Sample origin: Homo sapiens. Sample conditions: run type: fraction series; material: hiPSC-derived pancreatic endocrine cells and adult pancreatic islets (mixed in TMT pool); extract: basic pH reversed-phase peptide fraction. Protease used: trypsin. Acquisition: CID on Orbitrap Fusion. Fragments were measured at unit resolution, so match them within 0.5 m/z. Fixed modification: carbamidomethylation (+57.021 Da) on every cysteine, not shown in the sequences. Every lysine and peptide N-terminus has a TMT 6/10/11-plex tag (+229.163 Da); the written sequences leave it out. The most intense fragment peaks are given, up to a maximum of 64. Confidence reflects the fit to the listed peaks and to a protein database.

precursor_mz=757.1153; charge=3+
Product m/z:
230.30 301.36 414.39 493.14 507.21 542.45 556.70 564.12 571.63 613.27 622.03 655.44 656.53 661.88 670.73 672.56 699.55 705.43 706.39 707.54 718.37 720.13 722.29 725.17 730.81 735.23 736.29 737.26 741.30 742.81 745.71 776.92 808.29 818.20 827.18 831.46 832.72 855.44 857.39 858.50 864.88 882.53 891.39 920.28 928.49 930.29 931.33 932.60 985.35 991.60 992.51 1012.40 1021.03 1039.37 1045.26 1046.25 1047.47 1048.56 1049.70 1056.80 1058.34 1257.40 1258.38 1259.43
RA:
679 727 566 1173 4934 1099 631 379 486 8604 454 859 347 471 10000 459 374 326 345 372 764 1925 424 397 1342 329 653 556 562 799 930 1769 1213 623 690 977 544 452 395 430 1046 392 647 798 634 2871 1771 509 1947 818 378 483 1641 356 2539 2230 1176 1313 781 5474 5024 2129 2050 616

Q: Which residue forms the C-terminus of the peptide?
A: Arginine (R).

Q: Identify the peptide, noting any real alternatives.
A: ALQLKPDDVITQSNLR
Chance of being right: 99%
Also possible: none in contention

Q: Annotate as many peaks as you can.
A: 507.21 is b5^2, 542.45 is b3, 613.27 is b7^2, 655.44 is b4, 656.53 is b4 13C, 670.73 is b8^2, 718.37 is y6, 720.13 is b9^2, 776.92 is b10^2, 808.29 is y12^2, 827.18 is b11^2, 831.46 is y7, 864.88 is y13^2, 928.49 is y14^2, 930.29 is y8, 931.33 is y8 13C, 985.35 is y15^2, 991.60 is b14^2, 1012.40 is b5, 1045.26 is y9, 1048.56 is b15^2, 1257.40 is y11, 1258.38 is y11 13C